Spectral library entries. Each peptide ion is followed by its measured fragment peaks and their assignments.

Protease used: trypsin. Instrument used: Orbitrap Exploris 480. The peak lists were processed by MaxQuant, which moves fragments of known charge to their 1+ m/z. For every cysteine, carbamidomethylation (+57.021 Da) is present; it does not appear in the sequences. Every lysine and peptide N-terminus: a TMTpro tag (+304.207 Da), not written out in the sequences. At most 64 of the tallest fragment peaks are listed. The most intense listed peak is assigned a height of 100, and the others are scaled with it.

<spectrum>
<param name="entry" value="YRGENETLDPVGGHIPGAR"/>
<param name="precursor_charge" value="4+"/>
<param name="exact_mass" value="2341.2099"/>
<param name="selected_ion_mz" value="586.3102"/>
<peaks>
  <peak mz="110.071" intensity="40.5" annotation="H immonium"/>
  <peak mz="115.086" intensity="2.4"/>
  <peak mz="120.080" intensity="5.9"/>
  <peak mz="125.132" intensity="1.3"/>
  <peak mz="136.075" intensity="5.7" annotation="Y immonium"/>
  <peak mz="152.872" intensity="1.1"/>
  <peak mz="154.061" intensity="1.3"/>
  <peak mz="162.243" intensity="1.3"/>
  <peak mz="167.093" intensity="3.4"/>
  <peak mz="169.133" intensity="7.2" annotation="internal PV-CO"/>
  <peak mz="175.118" intensity="9.8" annotation="y1"/>
  <peak mz="181.851" intensity="1.2"/>
  <peak mz="184.108" intensity="1.3"/>
  <peak mz="185.092" intensity="1.5"/>
  <peak mz="197.128" intensity="2.6" annotation="internal PV"/>
  <peak mz="224.114" intensity="2.0"/>
  <peak mz="226.118" intensity="2.8" annotation="internal PGA"/>
  <peak mz="227.076" intensity="11.1"/>
  <peak mz="243.144" intensity="1.6"/>
  <peak mz="243.976" intensity="1.3"/>
  <peak mz="252.108" intensity="4.8" annotation="internal GGH"/>
  <peak mz="254.150" intensity="1.7" annotation="internal PVG"/>
  <peak mz="255.106" intensity="1.3"/>
  <peak mz="278.345" intensity="1.2"/>
  <peak mz="303.177" intensity="1.3" annotation="y3"/>
  <peak mz="305.214" intensity="3.8" annotation="tag ion"/>
  <peak mz="321.208" intensity="3.8"/>
  <peak mz="348.076" intensity="1.3"/>
  <peak mz="365.192" intensity="3.2" annotation="internal GGHI"/>
  <peak mz="383.202" intensity="4.2" annotation="y4-NH3"/>
  <peak mz="400.229" intensity="44.7" annotation="y4"/>
  <peak mz="402.095" intensity="1.4"/>
  <peak mz="418.298" intensity="4.3"/>
  <peak mz="448.228" intensity="2.3" annotation="internal PVGGH"/>
  <peak mz="451.319" intensity="2.8"/>
  <peak mz="483.292" intensity="1.4"/>
  <peak mz="513.314" intensity="6.3" annotation="y5"/>
  <peak mz="542.289" intensity="1.7"/>
  <peak mz="560.278" intensity="1.5"/>
  <peak mz="568.785" intensity="3.0" annotation="b7-H2O 2+"/>
  <peak mz="580.661" intensity="1.4"/>
  <peak mz="592.815" intensity="1.5"/>
  <peak mz="620.335" intensity="1.7"/>
  <peak mz="707.393" intensity="3.5" annotation="y7"/>
  <peak mz="740.873" intensity="4.2"/>
  <peak mz="764.415" intensity="22.0" annotation="y8"/>
  <peak mz="792.923" intensity="1.8"/>
  <peak mz="799.425" intensity="1.6"/>
  <peak mz="853.821" intensity="1.4"/>
  <peak mz="863.481" intensity="2.8" annotation="y9"/>
  <peak mz="960.534" intensity="8.3" annotation="y10"/>
  <peak mz="1053.526" intensity="9.7" annotation="b6"/>
  <peak mz="1154.572" intensity="15.4" annotation="b7"/>
  <peak mz="1171.593" intensity="41.4"/>
  <peak mz="1226.558" intensity="12.8"/>
  <peak mz="1267.656" intensity="5.6" annotation="b8"/>
  <peak mz="1382.683" intensity="100.0" annotation="b9"/>
  <peak mz="1459.787" intensity="1.4"/>
  <peak mz="1585.633" intensity="1.6"/>
  <peak mz="1635.824" intensity="6.5" annotation="b12"/>
  <peak mz="1692.847" intensity="7.9" annotation="b13"/>
</peaks>
</spectrum>
ID confidence: secure, 99%

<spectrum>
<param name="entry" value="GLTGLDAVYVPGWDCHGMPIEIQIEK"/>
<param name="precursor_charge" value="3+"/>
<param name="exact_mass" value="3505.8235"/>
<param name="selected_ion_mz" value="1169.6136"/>
<peaks>
  <peak mz="110.071" intensity="20.7" annotation="H immonium"/>
  <peak mz="112.371" intensity="7.2"/>
  <peak mz="136.075" intensity="26.8" annotation="Y immonium"/>
  <peak mz="163.668" intensity="7.2"/>
  <peak mz="171.997" intensity="7.0"/>
  <peak mz="179.649" intensity="6.7"/>
  <peak mz="186.281" intensity="6.7"/>
  <peak mz="227.079" intensity="100.0"/>
  <peak mz="230.171" intensity="7.6"/>
  <peak mz="265.323" intensity="7.0"/>
  <peak mz="302.868" intensity="6.7"/>
  <peak mz="410.123" intensity="7.2"/>
  <peak mz="451.319" intensity="17.8" annotation="y1"/>
  <peak mz="456.185" intensity="8.7" annotation="internal PGWD"/>
  <peak mz="466.770" intensity="21.6"/>
  <peak mz="475.317" intensity="6.9" annotation="b2"/>
  <peak mz="576.366" intensity="13.4" annotation="b3"/>
  <peak mz="580.359" intensity="16.9" annotation="y2"/>
  <peak mz="604.258" intensity="7.5"/>
  <peak mz="633.386" intensity="11.9" annotation="b4"/>
  <peak mz="680.753" intensity="8.4"/>
  <peak mz="746.472" intensity="9.6" annotation="b5"/>
  <peak mz="753.275" intensity="8.6" annotation="internal PGWDCH"/>
  <peak mz="810.300" intensity="7.8"/>
  <peak mz="811.299" intensity="8.3"/>
  <peak mz="821.502" intensity="10.1" annotation="y4"/>
  <peak mz="861.498" intensity="41.2" annotation="b6"/>
  <peak mz="932.535" intensity="38.1" annotation="b7"/>
  <peak mz="941.336" intensity="9.7"/>
  <peak mz="943.340" intensity="14.9"/>
  <peak mz="1003.378" intensity="9.6"/>
  <peak mz="1031.602" intensity="52.0" annotation="b8"/>
  <peak mz="1108.056" intensity="14.9"/>
  <peak mz="1174.796" intensity="7.7"/>
  <peak mz="1194.665" intensity="63.0" annotation="b9"/>
  <peak mz="1214.826" intensity="9.2"/>
  <peak mz="1273.766" intensity="55.6" annotation="y8"/>
  <peak mz="1293.733" intensity="55.9" annotation="b10"/>
  <peak mz="1461.822" intensity="8.9" annotation="y10"/>
  <peak mz="1936.613" intensity="7.8"/>
  <peak mz="3071.237" intensity="8.9"/>
  <peak mz="3366.333" intensity="9.0"/>
</peaks>
</spectrum>
ID confidence: secure, 99%

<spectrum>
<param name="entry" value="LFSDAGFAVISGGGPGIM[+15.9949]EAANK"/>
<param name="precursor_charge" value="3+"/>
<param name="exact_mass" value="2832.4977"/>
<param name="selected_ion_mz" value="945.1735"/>
<peaks>
  <peak mz="110.857" intensity="1.8"/>
  <peak mz="116.683" intensity="2.1"/>
  <peak mz="120.080" intensity="69.4" annotation="F immonium"/>
  <peak mz="123.555" intensity="1.9"/>
  <peak mz="124.043" intensity="2.0"/>
  <peak mz="135.239" intensity="2.0"/>
  <peak mz="136.075" intensity="4.1"/>
  <peak mz="155.081" intensity="5.9" annotation="internal GP"/>
  <peak mz="175.925" intensity="1.9"/>
  <peak mz="227.074" intensity="5.8"/>
  <peak mz="227.084" intensity="18.4"/>
  <peak mz="230.170" intensity="3.4"/>
  <peak mz="240.170" intensity="3.9"/>
  <peak mz="272.754" intensity="2.1"/>
  <peak mz="277.085" intensity="2.0" annotation="internal M[+15.9949]E"/>
  <peak mz="298.162" intensity="2.0"/>
  <peak mz="305.214" intensity="3.9" annotation="tag ion"/>
  <peak mz="315.483" intensity="2.1"/>
  <peak mz="388.287" intensity="5.9"/>
  <peak mz="415.200" intensity="4.4" annotation="internal PGIM[+15.9949]"/>
  <peak mz="418.299" intensity="13.7" annotation="b1"/>
  <peak mz="451.319" intensity="13.0" annotation="y1"/>
  <peak mz="510.979" intensity="2.2"/>
  <peak mz="548.294" intensity="2.1"/>
  <peak mz="565.363" intensity="26.7" annotation="b2"/>
  <peak mz="626.338" intensity="12.9"/>
  <peak mz="636.400" intensity="21.2" annotation="y3"/>
  <peak mz="639.237" intensity="3.0"/>
  <peak mz="707.435" intensity="13.8" annotation="y4"/>
  <peak mz="767.423" intensity="22.9" annotation="b4"/>
  <peak mz="836.477" intensity="17.6" annotation="y5"/>
  <peak mz="838.461" intensity="22.8" annotation="b5"/>
  <peak mz="895.482" intensity="100.0" annotation="b6"/>
  <peak mz="918.504" intensity="2.5"/>
  <peak mz="919.516" intensity="13.9" annotation="y6-CH4SO"/>
  <peak mz="983.512" intensity="13.7" annotation="y6"/>
  <peak mz="1014.555" intensity="7.7" annotation="a7"/>
  <peak mz="1042.550" intensity="43.6" annotation="b7"/>
  <peak mz="1113.587" intensity="76.0" annotation="b8"/>
  <peak mz="1186.671" intensity="8.2" annotation="y9-CH4SO"/>
  <peak mz="1212.657" intensity="35.2" annotation="b9"/>
  <peak mz="1264.909" intensity="2.3"/>
  <peak mz="1325.735" intensity="8.2" annotation="b10"/>
  <peak mz="1444.769" intensity="10.3" annotation="y13-CH4SO"/>
  <peak mz="1509.146" intensity="2.5"/>
  <peak mz="1509.771" intensity="4.2"/>
  <peak mz="1651.910" intensity="2.5"/>
</peaks>
</spectrum>
ID confidence: secure, 99%

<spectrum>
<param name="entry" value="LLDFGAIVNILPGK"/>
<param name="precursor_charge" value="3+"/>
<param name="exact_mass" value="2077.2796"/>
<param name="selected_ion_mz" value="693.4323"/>
<peaks>
  <peak mz="120.080" intensity="7.4" annotation="F immonium"/>
  <peak mz="185.164" intensity="1.4" annotation="internal IV-CO"/>
  <peak mz="200.139" intensity="3.0" annotation="internal NI-CO"/>
  <peak mz="213.159" intensity="1.5" annotation="internal IV"/>
  <peak mz="214.118" intensity="6.3" annotation="internal VN"/>
  <peak mz="227.079" intensity="1.2"/>
  <peak mz="228.134" intensity="1.9" annotation="internal NI"/>
  <peak mz="230.170" intensity="3.4"/>
  <peak mz="305.214" intensity="2.3" annotation="tag ion"/>
  <peak mz="327.202" intensity="4.3" annotation="internal IVN"/>
  <peak mz="390.303" intensity="1.3" annotation="a1"/>
  <peak mz="418.298" intensity="3.8" annotation="b1"/>
  <peak mz="451.319" intensity="7.5" annotation="y1"/>
  <peak mz="508.340" intensity="13.0" annotation="y2"/>
  <peak mz="531.382" intensity="4.0" annotation="b2"/>
  <peak mz="605.393" intensity="86.2" annotation="y3"/>
  <peak mz="646.408" intensity="18.2" annotation="b3"/>
  <peak mz="718.477" intensity="13.5" annotation="y4"/>
  <peak mz="793.476" intensity="5.9" annotation="b4"/>
  <peak mz="850.497" intensity="51.1" annotation="b5"/>
  <peak mz="893.538" intensity="4.7" annotation="a6"/>
  <peak mz="921.534" intensity="100.0" annotation="b6"/>
  <peak mz="1006.624" intensity="2.2" annotation="a7"/>
  <peak mz="1034.618" intensity="27.2" annotation="b7"/>
  <peak mz="1133.686" intensity="5.6" annotation="b8"/>
  <peak mz="1248.729" intensity="6.7"/>
  <peak mz="1361.816" intensity="6.0"/>
</peaks>
</spectrum>
ID confidence: secure, 99%

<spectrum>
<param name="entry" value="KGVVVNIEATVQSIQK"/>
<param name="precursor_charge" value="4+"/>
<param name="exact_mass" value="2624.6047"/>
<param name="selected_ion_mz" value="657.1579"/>
<peaks>
  <peak mz="110.071" intensity="5.4"/>
  <peak mz="120.080" intensity="7.1"/>
  <peak mz="145.866" intensity="2.7"/>
  <peak mz="159.091" intensity="4.9"/>
  <peak mz="183.741" intensity="2.4"/>
  <peak mz="198.087" intensity="2.9"/>
  <peak mz="222.050" intensity="2.7"/>
  <peak mz="226.892" intensity="2.8"/>
  <peak mz="227.080" intensity="30.2"/>
  <peak mz="230.170" intensity="5.7"/>
  <peak mz="305.213" intensity="2.6" annotation="tag ion"/>
  <peak mz="364.586" intensity="3.0"/>
  <peak mz="451.319" intensity="13.7" annotation="y1"/>
  <peak mz="558.353" intensity="3.2"/>
  <peak mz="562.350" intensity="4.8" annotation="y2-NH3"/>
  <peak mz="567.356" intensity="2.8"/>
  <peak mz="579.377" intensity="24.0" annotation="y2"/>
  <peak mz="591.460" intensity="3.1"/>
  <peak mz="600.831" intensity="2.9"/>
  <peak mz="645.938" intensity="5.8"/>
  <peak mz="673.296" intensity="2.7"/>
  <peak mz="677.411" intensity="3.6"/>
  <peak mz="692.459" intensity="9.9" annotation="y3"/>
  <peak mz="693.338" intensity="3.1"/>
  <peak mz="779.492" intensity="11.5" annotation="y4"/>
  <peak mz="792.217" intensity="3.4"/>
  <peak mz="811.002" intensity="8.0"/>
  <peak mz="851.534" intensity="4.3"/>
  <peak mz="978.767" intensity="3.5"/>
  <peak mz="992.673" intensity="23.8" annotation="b4"/>
  <peak mz="1091.742" intensity="26.0" annotation="b5"/>
  <peak mz="1205.783" intensity="100.0" annotation="b6"/>
  <peak mz="1282.466" intensity="3.0"/>
  <peak mz="1318.867" intensity="41.2" annotation="b7"/>
  <peak mz="1447.910" intensity="24.8" annotation="b8"/>
  <peak mz="1460.076" intensity="2.9"/>
  <peak mz="1518.945" intensity="34.6" annotation="b9"/>
  <peak mz="1601.982" intensity="41.8" annotation="b10-H2O"/>
  <peak mz="2251.583" intensity="3.1"/>
  <peak mz="2585.540" intensity="3.5"/>
</peaks>
</spectrum>
ID confidence: secure, 99%

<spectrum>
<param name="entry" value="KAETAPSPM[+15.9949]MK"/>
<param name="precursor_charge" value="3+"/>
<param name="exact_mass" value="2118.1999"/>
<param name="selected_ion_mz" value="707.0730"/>
<peaks>
  <peak mz="181.096" intensity="1.9"/>
  <peak mz="227.077" intensity="1.7"/>
  <peak mz="230.169" intensity="8.2"/>
  <peak mz="232.176" intensity="4.5"/>
  <peak mz="245.094" intensity="3.5"/>
  <peak mz="305.213" intensity="5.3" annotation="tag ion"/>
  <peak mz="369.260" intensity="1.8" annotation="b1 2+"/>
  <peak mz="388.286" intensity="1.9"/>
  <peak mz="451.318" intensity="10.0" annotation="y1"/>
  <peak mz="455.302" intensity="1.6"/>
  <peak mz="578.379" intensity="3.7"/>
  <peak mz="580.358" intensity="2.2"/>
  <peak mz="582.358" intensity="10.0" annotation="y2"/>
  <peak mz="582.393" intensity="1.7"/>
  <peak mz="603.868" intensity="1.7" annotation="b6 2+"/>
  <peak mz="638.377" intensity="2.3" annotation="b7-H2O 2+"/>
  <peak mz="649.415" intensity="2.5"/>
  <peak mz="656.393" intensity="1.6"/>
  <peak mz="665.395" intensity="3.9" annotation="y3-CH4SO"/>
  <peak mz="670.930" intensity="1.9"/>
  <peak mz="679.734" intensity="2.4"/>
  <peak mz="720.453" intensity="2.1"/>
  <peak mz="729.393" intensity="1.9" annotation="y3"/>
  <peak mz="737.516" intensity="3.7" annotation="b1"/>
  <peak mz="762.447" intensity="21.7" annotation="y4-CH4SO"/>
  <peak mz="764.480" intensity="1.9"/>
  <peak mz="808.550" intensity="1.9" annotation="b2"/>
  <peak mz="826.444" intensity="19.0" annotation="y4"/>
  <peak mz="833.537" intensity="2.7"/>
  <peak mz="835.517" intensity="4.7"/>
  <peak mz="849.476" intensity="3.5" annotation="y5-CH4SO"/>
  <peak mz="913.525" intensity="1.6"/>
  <peak mz="926.560" intensity="1.8"/>
  <peak mz="937.592" intensity="9.8" annotation="b3"/>
  <peak mz="946.532" intensity="10.9" annotation="y6-CH4SO"/>
  <peak mz="953.551" intensity="2.1"/>
  <peak mz="954.555" intensity="4.3"/>
  <peak mz="962.576" intensity="3.9"/>
  <peak mz="1009.642" intensity="3.7"/>
  <peak mz="1010.529" intensity="4.6" annotation="y6"/>
  <peak mz="1017.566" intensity="2.2" annotation="y7-CH4SO"/>
  <peak mz="1038.636" intensity="20.2" annotation="b4"/>
  <peak mz="1081.682" intensity="9.5" annotation="a5"/>
  <peak mz="1091.666" intensity="3.8" annotation="b5-H2O"/>
  <peak mz="1109.678" intensity="36.0" annotation="b5"/>
  <peak mz="1121.715" intensity="2.5"/>
  <peak mz="1137.635" intensity="3.3"/>
  <peak mz="1180.718" intensity="3.4"/>
  <peak mz="1234.730" intensity="5.5"/>
  <peak mz="1252.750" intensity="61.6"/>
  <peak mz="1265.766" intensity="5.2" annotation="a7"/>
  <peak mz="1281.749" intensity="2.0"/>
  <peak mz="1293.761" intensity="11.6" annotation="b7"/>
  <peak mz="1394.871" intensity="4.7"/>
  <peak mz="1412.888" intensity="100.0"/>
  <peak mz="1473.850" intensity="2.3" annotation="b9-CH4SO"/>
  <peak mz="1734.921" intensity="1.8"/>
  <peak mz="1736.931" intensity="3.0"/>
  <peak mz="1742.952" intensity="4.6"/>
  <peak mz="1744.950" intensity="4.3"/>
  <peak mz="1895.060" intensity="8.6"/>
  <peak mz="1899.075" intensity="33.7"/>
  <peak mz="1963.074" intensity="9.7"/>
  <peak mz="2054.197" intensity="13.3"/>
</peaks>
</spectrum>
ID confidence: secure, 98%